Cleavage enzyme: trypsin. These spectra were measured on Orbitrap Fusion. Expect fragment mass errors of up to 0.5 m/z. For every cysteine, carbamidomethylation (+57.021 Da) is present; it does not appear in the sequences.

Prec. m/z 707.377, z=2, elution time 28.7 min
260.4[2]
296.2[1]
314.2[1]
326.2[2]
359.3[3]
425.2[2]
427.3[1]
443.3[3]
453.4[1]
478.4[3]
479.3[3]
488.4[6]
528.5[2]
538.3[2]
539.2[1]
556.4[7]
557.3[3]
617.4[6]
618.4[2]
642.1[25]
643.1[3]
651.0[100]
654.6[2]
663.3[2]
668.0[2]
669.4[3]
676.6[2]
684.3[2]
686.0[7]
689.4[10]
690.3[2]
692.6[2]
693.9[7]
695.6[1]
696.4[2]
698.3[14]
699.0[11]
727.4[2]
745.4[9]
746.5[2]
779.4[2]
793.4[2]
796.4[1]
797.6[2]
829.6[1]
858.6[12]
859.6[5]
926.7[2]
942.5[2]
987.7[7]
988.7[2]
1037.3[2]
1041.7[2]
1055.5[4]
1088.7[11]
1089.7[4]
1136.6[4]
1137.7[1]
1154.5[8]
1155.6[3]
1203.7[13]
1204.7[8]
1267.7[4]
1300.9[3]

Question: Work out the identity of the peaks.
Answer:
359.3 → y3
488.4 → y4
617.4 → y5
745.4 → y6
858.6 → y7
987.7 → y8
1088.7 → y9
1203.7 → y10
1300.9 → y11
651.0 → y11(2+)
556.4 → b5
669.4 → b6
1055.5 → b9
1154.5 → b10
1267.7 → b11
642.1 → y11-18(2+)
538.3 → b5-18
1136.6 → b10-18
698.3 → precursor-18(2+)
557.3 → b5 M+1
618.4 → y5 M+1
746.5 → y6 M+1
859.6 → y7 M+1
988.7 → y8 M+1
1089.7 → y9 M+1
1155.6 → b10 M+1
1204.7 → y10 M+1

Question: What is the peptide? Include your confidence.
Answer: IPDTELQEEVLK, confident